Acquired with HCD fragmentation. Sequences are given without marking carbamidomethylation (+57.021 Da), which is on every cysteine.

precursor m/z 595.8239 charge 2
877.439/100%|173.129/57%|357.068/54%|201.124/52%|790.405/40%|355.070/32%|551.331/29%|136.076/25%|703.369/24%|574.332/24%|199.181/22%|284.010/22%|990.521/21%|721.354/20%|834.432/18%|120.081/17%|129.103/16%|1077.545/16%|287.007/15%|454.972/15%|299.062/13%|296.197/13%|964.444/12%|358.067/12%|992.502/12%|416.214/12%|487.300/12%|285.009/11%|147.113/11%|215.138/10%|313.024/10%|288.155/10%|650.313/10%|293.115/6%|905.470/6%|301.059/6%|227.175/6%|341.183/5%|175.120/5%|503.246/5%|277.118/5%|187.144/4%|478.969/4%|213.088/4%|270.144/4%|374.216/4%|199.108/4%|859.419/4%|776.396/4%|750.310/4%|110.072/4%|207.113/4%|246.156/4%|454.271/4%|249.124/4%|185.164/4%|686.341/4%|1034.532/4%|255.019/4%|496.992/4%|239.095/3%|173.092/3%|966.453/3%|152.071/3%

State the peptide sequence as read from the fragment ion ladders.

The neutral mass is 1189.633 Da for the 2+ precursor at m/z 595.8239.

y ladder, read from the C-terminal end, beginning with water plus a proton (19.018):
y1 175.120: +156.102 = R
y2 246.156: +71.036 = A
y3 374.216: +128.060 = Q
y4 487.300: +113.084 = L/I
y5 574.332: +87.032 = S
y6 703.369: +129.037 = E
y7 790.405: +87.036 = S
y8 877.439: +87.034 = S
y9 990.521: +113.082 = L/I
y10 1077.545: +87.024 = S
Gap from the last y ion to MH+: 113.10 = L/I

With a calculated mass of 1189.630 Da, LSISSESLQAR is the matched peptide. The ladders do not distinguish L from I.

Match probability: 99%
Annotation: 173.129 is a2; 175.120 is y1; 201.124 is b2; 246.156 is y2; 296.197 is b3-H2O; 374.216 is y3; 487.300 is y4; 574.332 is y5; 686.341 is b7-H2O; 703.369 is y6; 790.405 is y7; 859.419 is y8-H2O; 877.439 is y8; 990.521 is y9; 1077.545 is y10
Likely interfering peptide: SLSALAFSPDGK, charge 2, m/z 596.81; its peaks: 147.113 is y1; 288.155 is b3; 416.214 is y4; 503.246 is y5; 650.313 is y6; 721.354 is y7; 834.432 is y8; 905.470 is y9; 992.502 is y10